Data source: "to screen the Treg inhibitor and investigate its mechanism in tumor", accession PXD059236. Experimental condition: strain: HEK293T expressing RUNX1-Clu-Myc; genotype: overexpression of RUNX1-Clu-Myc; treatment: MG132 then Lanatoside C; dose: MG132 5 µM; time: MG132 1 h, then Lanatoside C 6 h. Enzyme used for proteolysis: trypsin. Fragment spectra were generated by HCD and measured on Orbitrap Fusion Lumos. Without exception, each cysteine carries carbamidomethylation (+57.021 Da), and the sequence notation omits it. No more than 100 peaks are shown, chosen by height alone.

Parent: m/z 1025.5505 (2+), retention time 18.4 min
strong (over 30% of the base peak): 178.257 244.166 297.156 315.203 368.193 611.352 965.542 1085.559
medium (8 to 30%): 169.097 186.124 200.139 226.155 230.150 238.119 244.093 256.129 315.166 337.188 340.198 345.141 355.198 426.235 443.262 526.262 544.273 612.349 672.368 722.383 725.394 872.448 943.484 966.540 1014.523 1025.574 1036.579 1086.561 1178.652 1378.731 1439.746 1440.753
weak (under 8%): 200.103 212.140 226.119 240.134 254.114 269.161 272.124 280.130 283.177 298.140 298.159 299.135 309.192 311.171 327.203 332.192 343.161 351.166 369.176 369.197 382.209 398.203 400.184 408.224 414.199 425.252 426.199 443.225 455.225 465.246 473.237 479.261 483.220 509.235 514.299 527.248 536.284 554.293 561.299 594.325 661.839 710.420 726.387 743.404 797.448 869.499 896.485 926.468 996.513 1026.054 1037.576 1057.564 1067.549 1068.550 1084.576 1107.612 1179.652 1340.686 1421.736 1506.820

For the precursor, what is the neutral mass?
2049.086 Da. Working: subtract the proton mass 1.00728 from the m/z, then multiply by 2.

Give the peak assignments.
| m/z | ion |
|---|---|
| 244.166 | y2 |
| 315.203 | y3 |
| 443.262 | y4 |
| 514.299 | y5 |
| 611.352 | y6 |
| 710.420 | y7 |
| 797.448 | y8 |
| 965.542 | y10 |
| 1036.579 | y11 |
| 1107.612 | y12 |
| 1178.652 | y13 |
| 1378.731 | y15 |
| 1506.820 | y16 |
| 200.139 | b2 |
| 315.166 | b3 |
| 443.225 | b4 |
| 544.273 | b5 |
| 672.368 | b6 |
| 743.404 | b7 |
| 872.448 | b8 |
| 943.484 | b9 |
| 1014.523 | b10 |
| 1085.559 | b11 |
| 1340.686 | b14 |
| 1439.746 | b15 |
| 226.155 | y2-H2O |
| 425.252 | y4-H2O |
| 426.235 | y4-NH3 |
| 594.325 | y6-NH3 |
| 297.156 | b3-H2O |
| 298.140 | b3-NH3 |
| 426.199 | b4-NH3 |
| 526.262 | b5-H2O |
| 527.248 | b5-NH3 |
| 725.394 | b7-H2O |
| 996.513 | b10-H2O |
| 1067.549 | b11-H2O |
| 661.839 | b14-H2O^2+ |
| 1421.736 | b15-H2O |
| 1057.564 | a11 |
| 169.097 | AP internal |
| 200.103 | AQ internal |
| 212.140 | TK-H2O internal |
| 230.150 | TK internal |
| 238.119 | PAS-H2O internal |
| 240.134 | AAP internal |
| 244.093 | DQ internal |
| 256.129 | PAS internal |
| 272.124 | AQ(deam)A internal |
| 311.171 | AAAP internal |
| 343.161 | AQ(deam)AA internal |
| 345.141 | DQT internal |
| 355.198 | PASV internal |
| 368.193 | PAQA internal |
| 465.246 | PAQAP internal |
| 473.237 | KDQT internal |
| 298.159 | b3-H2O isotope |
| 369.197 | PAQA internal isotope |
| 966.540 | y10 isotope |
| 1037.576 | y11 isotope |
| 1068.550 | b11-H2O isotope |
| 1086.561 | b11 isotope |
| 1179.652 | y13 isotope |
| 1440.753 | b15 isotope |

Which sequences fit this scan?
#1 AKDQTKAQ(deam)AAAPASVPAQAPK | 99%

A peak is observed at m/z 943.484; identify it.
m/z 943.484: b9, the first 9 residues (AKDQTKAQA), charge 1+.

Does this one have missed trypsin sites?
2 altogether: after K2 and K6.